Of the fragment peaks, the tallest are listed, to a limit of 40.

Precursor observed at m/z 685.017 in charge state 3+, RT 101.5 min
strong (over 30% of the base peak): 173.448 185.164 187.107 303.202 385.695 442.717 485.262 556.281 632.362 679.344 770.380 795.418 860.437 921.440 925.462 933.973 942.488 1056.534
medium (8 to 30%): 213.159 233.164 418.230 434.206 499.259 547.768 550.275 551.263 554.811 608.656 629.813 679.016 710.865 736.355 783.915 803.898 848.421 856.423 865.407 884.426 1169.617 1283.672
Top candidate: K[Carboxymethyl]FIADHNINFYTIDGVK
P(correct): 0.75
Observed mass: 2052.029 Da
Peak identities: 303.202 (y(3)), 385.695 (b(6) 2+), 418.230 (y(4)), 434.206 (b(7)-NH3 2+), 442.717 (b(7) 2+), 499.259 (b(8) 2+), 547.768 (b(9)-NH3 2+), 556.281 (b(9) 2+), 629.813 (b(10) 2+), 632.362 (y(6)), 679.016 (prec-H2O 3+), 679.344 (prec-NH3 3+), 710.865 (y(12) 2+), 770.380 (b(6)), 795.418 (y(7)), 803.898 (y(14) 2+), 860.437 (y(15) 2+), 884.426 (b(7)), 925.462 (y(8)-NH3), 933.973 (y(16) 2+), 942.488 (y(8)), 1056.534 (y(9)), 1169.617 (y(10)), 1283.672 (y(11))

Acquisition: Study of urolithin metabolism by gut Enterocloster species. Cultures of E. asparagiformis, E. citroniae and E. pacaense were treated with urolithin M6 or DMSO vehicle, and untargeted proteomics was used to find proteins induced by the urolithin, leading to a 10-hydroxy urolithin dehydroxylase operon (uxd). Conditions of this sample: material: cell lysate; treatment: vehicle (DMSO); time: 4 h. Digestion protease: trypsin. Data acquired on Orbitrap Fusion.